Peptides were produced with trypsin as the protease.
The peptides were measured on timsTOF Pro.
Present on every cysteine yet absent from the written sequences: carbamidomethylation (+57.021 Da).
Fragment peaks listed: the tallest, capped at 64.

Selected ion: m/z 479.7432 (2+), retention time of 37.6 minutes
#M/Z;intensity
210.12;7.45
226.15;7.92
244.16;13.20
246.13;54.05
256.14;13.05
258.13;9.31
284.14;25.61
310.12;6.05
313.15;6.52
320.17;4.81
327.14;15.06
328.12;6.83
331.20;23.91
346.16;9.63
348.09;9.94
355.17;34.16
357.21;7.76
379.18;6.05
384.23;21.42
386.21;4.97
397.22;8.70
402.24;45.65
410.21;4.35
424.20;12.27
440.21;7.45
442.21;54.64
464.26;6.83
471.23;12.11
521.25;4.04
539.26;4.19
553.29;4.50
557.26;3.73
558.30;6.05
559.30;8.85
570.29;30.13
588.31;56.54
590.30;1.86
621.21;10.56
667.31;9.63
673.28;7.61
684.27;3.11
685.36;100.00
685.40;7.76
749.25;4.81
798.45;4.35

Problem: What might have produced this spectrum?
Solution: CLPWASPK
Confidence in the match: high

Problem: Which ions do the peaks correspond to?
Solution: 685.36: y6; 588.31: y5; 442.21: PWAS internal; 246.13: a2; 402.24: y4; 355.17: PWA internal; 284.14: PW internal; 331.20: y3; 244.16: y2; 256.14: PW-CO internal; 471.23: precursor-NH3(2+); 397.22: LPW internal; 226.15: y2-H2O; 798.45: y7; 539.26: PWASP internal; 557.26: b4

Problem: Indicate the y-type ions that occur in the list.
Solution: y2, y3, y4, y5, y6 and y7.

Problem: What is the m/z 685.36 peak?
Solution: Identity of m/z 685.36: y6 - the last 6 residues (PWASPK), charge 1+.

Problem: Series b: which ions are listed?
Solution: b4.

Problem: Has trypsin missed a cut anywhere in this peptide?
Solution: No missed sites.